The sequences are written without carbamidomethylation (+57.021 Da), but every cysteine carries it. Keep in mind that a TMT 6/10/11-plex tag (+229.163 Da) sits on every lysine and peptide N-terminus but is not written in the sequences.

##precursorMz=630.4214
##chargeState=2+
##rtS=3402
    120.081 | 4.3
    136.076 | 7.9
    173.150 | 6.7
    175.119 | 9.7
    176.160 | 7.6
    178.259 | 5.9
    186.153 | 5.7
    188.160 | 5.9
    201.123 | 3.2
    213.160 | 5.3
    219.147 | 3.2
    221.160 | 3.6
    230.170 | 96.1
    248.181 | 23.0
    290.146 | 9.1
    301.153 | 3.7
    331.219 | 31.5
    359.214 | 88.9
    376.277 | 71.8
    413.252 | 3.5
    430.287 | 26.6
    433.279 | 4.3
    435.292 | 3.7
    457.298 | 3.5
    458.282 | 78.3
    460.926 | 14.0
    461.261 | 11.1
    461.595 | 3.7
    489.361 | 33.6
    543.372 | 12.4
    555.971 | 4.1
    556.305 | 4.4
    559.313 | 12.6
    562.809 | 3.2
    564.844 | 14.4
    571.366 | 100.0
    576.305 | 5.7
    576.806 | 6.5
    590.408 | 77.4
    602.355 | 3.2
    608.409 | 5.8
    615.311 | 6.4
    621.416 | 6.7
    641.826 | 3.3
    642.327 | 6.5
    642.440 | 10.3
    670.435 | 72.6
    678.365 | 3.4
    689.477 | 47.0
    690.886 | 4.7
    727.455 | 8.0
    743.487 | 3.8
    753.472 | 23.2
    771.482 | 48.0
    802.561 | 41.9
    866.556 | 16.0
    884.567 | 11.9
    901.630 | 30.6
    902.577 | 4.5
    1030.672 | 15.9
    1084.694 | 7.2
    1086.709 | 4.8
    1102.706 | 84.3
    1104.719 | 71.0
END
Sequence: EVLVTIK
P(correct): 98%
Modified residues: only the fixed ones | Elemental formula: C53[13C]8H108N10[15N]2O15 | Calculated monoisotopic mass: 1258.8266 Da | Share of listed intensity explained: 69% | Residues whose order the peaks leave open: none
Fragment matches: int VT 201.123; int VL 213.160; cleaved tag 230.170; a1 331.219; b1 359.214; y1 376.277; a2 430.287; b2 458.282; y2 489.361; a3 543.372; b3 571.366; y3 590.408; precursor-H2O++ 621.416; a4 642.440; b4 670.435; y4 689.477; a5 743.487; b5-H2O 753.472; b5 771.482; y5 802.561; b6-H2O 866.556; b6 884.567; y6 901.630

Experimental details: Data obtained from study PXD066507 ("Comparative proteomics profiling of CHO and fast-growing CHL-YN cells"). This sample is of Cricetulus griseus origin. The proteins had been digested by trypsin. Measured on Orbitrap Fusion Lumos (HCD).